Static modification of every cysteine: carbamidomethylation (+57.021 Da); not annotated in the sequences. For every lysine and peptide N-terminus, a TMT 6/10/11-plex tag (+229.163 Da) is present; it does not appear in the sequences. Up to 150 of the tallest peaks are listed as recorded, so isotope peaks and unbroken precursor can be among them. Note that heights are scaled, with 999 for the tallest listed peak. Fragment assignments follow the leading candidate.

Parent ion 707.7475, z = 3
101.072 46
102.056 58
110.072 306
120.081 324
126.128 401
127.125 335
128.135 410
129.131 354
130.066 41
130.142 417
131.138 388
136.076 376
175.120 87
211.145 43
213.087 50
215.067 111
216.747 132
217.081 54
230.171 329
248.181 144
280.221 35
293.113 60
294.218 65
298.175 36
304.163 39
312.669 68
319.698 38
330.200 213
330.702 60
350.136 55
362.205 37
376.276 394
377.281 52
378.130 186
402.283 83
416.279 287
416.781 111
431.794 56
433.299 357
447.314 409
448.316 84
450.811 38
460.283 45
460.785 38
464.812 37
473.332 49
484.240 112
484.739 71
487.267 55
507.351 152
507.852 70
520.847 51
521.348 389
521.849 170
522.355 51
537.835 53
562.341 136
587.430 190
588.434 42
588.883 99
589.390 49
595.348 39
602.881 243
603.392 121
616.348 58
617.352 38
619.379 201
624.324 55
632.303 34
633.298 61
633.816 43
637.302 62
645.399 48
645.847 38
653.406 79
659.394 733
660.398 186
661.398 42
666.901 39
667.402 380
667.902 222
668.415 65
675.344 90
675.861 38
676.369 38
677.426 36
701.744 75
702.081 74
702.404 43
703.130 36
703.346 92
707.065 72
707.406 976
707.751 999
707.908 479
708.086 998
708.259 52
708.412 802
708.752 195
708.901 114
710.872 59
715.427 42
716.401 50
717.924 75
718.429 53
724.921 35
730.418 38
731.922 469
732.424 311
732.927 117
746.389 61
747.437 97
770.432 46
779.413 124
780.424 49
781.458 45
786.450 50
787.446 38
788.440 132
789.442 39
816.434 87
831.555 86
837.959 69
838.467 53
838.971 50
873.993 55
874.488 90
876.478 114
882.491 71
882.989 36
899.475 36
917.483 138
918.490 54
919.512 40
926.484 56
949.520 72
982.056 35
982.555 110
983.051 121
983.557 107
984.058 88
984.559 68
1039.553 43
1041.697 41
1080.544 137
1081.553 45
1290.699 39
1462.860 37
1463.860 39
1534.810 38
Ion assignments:
102.056,imm(E)
120.081,imm(F)
126.128,tag reporter
127.125,tag reporter
128.135,tag reporter
129.131,tag reporter
130.142,tag reporter
131.138,tag reporter
136.076,imm(Y)
211.145,internal PL
213.087,internal PD
230.171,tag ion
293.113,internal YE
294.218,b1 2+
330.200,y4 2+
330.702,y4 2+ isotope
376.276,y1
377.281,y1 isotope
416.279,b3 2+
416.781,b3 2+ isotope
447.314,y2
448.316,y2 isotope
464.812,b4 2+
521.348,b5 2+
521.849,b5 2+ isotope
522.355,b5 2+ 2nd isotope
562.341,y3
587.430,b1
588.434,b1 isotope
602.881,b6 2+
645.847,y9 2+
659.394,y4
660.398,y4 isotope
661.398,y4 2nd isotope
667.402,b7 2+
667.902,b7 2+ isotope
701.744,p-H2O 3+
702.081,p-H2O 3+ isotope
707.751,p 3+
708.086,p 3+ isotope
710.872,y10-NH3 2+
731.922,b8 2+
732.424,b8 2+ isotope
732.927,b8 2+ 2nd isotope
770.432,y5-H2O
788.440,y5
789.442,y5 isotope
831.555,b3
837.959,b10 2+
838.467,b10 2+ isotope
838.971,b10 2+ 2nd isotope
899.475,y6-H2O
917.483,y6
918.490,y6 isotope
1041.697,b5
1080.544,y7
1081.553,y7 isotope
1290.699,y9
1462.860,b8
1463.860,b8 isotope
1534.810,y11
Interpretation: KPFPLYEEPDAK, firm, 99%
Modified residues: only the fixed ones; Molecular formula: C92[13C]12H160N17[15N]3O26; Calculated mass: 2120.2126 Da; Cleavages seen: 10 of 11; Taxon: Rattus norvegicus; Order taken from the database: P2-F3

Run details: The biological material was derived from Rattus norvegicus. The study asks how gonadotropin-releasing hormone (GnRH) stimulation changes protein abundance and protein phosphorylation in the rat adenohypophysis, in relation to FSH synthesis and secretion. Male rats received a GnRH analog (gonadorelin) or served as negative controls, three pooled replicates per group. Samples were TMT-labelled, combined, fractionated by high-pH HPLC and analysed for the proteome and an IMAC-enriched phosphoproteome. The sample: material: adenohypophysis; multiplexed conditions: negative control and GnRH (gonadorelin) treated. Digest: trypsin. Recorded with HCD fragmentation (instrument: Q Exactive HF).